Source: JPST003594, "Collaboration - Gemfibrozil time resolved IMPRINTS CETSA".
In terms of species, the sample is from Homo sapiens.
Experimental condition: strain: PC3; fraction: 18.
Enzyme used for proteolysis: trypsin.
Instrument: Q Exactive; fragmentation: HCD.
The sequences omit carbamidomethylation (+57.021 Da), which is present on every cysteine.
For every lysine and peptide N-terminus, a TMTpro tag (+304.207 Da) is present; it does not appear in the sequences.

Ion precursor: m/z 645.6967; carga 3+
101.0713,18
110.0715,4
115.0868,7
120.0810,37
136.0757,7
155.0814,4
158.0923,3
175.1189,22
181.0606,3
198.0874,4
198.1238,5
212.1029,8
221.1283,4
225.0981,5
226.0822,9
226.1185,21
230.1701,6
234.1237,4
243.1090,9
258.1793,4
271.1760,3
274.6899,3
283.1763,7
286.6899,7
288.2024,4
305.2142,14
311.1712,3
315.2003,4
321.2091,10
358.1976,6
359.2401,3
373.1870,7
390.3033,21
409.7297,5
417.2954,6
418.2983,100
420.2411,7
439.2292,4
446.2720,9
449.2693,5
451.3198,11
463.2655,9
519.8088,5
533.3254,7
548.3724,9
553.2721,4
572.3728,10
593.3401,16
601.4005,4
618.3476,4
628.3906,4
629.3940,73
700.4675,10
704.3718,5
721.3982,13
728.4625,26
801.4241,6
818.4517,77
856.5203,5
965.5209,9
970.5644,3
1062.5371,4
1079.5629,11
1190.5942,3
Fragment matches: Imm-Q at 101.07, Imm-F at 120.08, int PG at 155.08, y1-NH3 at 158.09, y1 at 175.12, int PQ-CO at 198.12, int PGG at 212.10, int PQ at 226.12, int QN at 243.11, y2-NH3 at 271.18, y2 at 288.20, cleaved tag at 305.21, int PGGV at 311.17, y3 at 359.24, int FPQ at 373.19, a1 at 390.30, y7^2 at 409.73, b1 at 418.30, int PGGVQ at 439.23, y4 at 446.27, int PGGVQN at 553.27, b3 at 572.37, y5 at 593.34, a4 at 601.40, b4 at 629.39, a5 at 700.47, y6-NH3 at 704.37, y6 at 721.40, b5 at 728.46, y7-NH3 at 801.42, y7 at 818.45, b6 at 856.52, y8 at 965.52, b7 at 970.56, y9-NH3 at 1062.54, y9 at 1079.56, y10-NH3 at 1190.59
Candidate peptides:
* LPGGVQNFPQFSALR [99%]
Modified residues: only the fixed ones
Chemical formula: C83[13C]7H140N22[15N]2O23
Monoisotopic mass: 1934.0699 Da
Error: -0.8 ppm
Matched intensity: 78%
Bonds covered: 13 of 14
Protein: E3 ubiquitin-protein ligase HUWE1 (HUWE1, Q7Z6Z7)
Residues: 1226-1240
Protein's organism: Homo sapiens
Residues whose order the peaks leave open: P2-G3